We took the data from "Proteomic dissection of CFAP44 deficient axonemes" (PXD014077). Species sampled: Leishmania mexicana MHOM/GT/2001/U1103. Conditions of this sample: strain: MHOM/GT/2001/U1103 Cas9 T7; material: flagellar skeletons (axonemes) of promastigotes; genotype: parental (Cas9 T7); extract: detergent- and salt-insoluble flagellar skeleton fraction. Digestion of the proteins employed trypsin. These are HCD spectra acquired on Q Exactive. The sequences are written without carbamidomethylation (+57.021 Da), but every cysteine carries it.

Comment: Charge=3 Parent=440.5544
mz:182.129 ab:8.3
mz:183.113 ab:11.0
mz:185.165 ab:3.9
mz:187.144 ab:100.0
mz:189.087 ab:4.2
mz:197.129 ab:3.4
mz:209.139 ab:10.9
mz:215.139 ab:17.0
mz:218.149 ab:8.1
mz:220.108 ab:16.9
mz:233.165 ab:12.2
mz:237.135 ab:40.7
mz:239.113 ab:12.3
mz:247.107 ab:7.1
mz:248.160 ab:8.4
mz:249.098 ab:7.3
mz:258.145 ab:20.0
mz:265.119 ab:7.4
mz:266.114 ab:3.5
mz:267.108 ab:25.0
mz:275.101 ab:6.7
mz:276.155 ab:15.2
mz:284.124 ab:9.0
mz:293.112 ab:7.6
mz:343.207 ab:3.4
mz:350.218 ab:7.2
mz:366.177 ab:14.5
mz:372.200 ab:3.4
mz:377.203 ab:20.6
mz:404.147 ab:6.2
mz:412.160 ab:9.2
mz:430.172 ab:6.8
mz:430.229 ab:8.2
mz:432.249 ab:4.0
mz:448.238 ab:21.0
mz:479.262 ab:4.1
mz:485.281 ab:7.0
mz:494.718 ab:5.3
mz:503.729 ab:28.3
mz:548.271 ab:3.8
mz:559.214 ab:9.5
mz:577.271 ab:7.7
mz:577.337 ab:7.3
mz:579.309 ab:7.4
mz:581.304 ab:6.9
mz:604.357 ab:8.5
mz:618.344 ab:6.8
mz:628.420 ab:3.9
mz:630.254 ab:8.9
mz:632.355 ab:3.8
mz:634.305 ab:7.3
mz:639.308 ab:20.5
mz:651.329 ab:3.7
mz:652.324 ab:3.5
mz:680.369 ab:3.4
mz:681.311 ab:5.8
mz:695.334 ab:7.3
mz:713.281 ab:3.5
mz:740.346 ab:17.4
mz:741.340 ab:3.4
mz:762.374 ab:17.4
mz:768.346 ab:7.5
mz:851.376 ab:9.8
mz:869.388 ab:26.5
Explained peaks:
- y2 +EK, 276.155
- y3 +T, 377.203
- y4 +A, 448.238
- y6 +YE, 740.346
- y7 +E, 869.388
- y8++ +H, 503.729
- b2 +TL, 215.139
- y2-H2O, 258.145
- y4-H2O, 430.229
- y7-H2O, 851.376
- y8-H2O++, 494.718
- b2-H2O, 197.129
- a2, 187.144
- internal VH-CO, 209.139
- internal VH, 237.135
- internal HE-CO, 239.113
- internal HE-H2O, 249.098
- internal EY-CO, 265.119
- internal HE, 267.108
- internal EY-H2O, 275.101
- internal EY, 293.112
- internal LVH, 350.218
- internal VHE, 366.177
- internal HEY-H2O, 412.160
- internal HEY, 430.172
- internal LVHE, 479.262
- internal HEYE, 559.214
Peptide matches:
#1 TLVHEYEATEK | 99%
Modifications: none; Formula: C58H90N14O21; Backbone bonds with an ion: 7 of 10; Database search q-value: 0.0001; Protein: Translation initiation factor (LMXM_17_1290, E9ARA1); Protein's organism: Leishmania mexicana